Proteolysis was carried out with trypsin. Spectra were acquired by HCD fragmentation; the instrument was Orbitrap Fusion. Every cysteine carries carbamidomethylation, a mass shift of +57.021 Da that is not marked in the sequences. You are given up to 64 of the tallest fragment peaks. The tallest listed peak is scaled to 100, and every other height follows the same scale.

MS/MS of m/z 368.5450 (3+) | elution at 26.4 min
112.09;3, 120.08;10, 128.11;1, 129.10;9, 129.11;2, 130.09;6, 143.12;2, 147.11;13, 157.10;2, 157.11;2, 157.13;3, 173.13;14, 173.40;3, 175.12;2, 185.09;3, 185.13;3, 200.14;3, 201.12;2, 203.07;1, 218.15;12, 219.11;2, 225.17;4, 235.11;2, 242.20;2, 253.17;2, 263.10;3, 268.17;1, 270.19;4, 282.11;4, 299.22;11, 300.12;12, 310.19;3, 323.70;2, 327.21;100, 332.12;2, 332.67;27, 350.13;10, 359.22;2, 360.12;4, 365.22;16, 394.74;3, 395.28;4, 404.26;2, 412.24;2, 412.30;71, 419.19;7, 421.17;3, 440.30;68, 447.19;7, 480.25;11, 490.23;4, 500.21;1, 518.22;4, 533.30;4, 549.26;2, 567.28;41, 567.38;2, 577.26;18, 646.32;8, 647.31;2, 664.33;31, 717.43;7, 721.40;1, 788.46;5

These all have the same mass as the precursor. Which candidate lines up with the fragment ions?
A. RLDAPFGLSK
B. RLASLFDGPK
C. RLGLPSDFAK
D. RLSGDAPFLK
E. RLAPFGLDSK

Candidate C, RLGLPSDFAK. In terms of matched b and y ions, the counts are 2 for A, 2 for B, 10 for C, 2 for D and 2 for E.

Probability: 99%
Peak annotations: 327.21 b3; 412.30 a4; 440.30 b4; 567.28 y5; 664.33 y6; 332.67 y6^2; 365.22 y3; 147.11 y1; 300.12 internal PSD; 218.15 y2; 480.25 y4; 299.22 a3; 120.08 imm F; 350.13 internal SDF; 129.10 y1-H2O; 646.32 y6-H2O; 447.19 internal PSDF; 130.09 y1-NH3; 518.22 internal PSDFA; 282.11 internal PSD-H2O; 270.19 b2; 310.19 b3-NH3; 421.17 internal SDFA; 112.09 imm R-NH3; 200.14 y2-H2O; 185.09 internal PS; 263.10 internal DF; 157.10 internal PS-CO; 242.20 a2; 235.11 internal DF-CO; 332.12 internal SDF-H2O; 549.26 y5-H2O; 129.11 a1; 647.31 y6-NH3; 201.12 y2-NH3; 253.17 b2-NH3; 219.11 internal FA; 268.17 internal GLP; 203.07 internal SD; 721.40 b7-H2O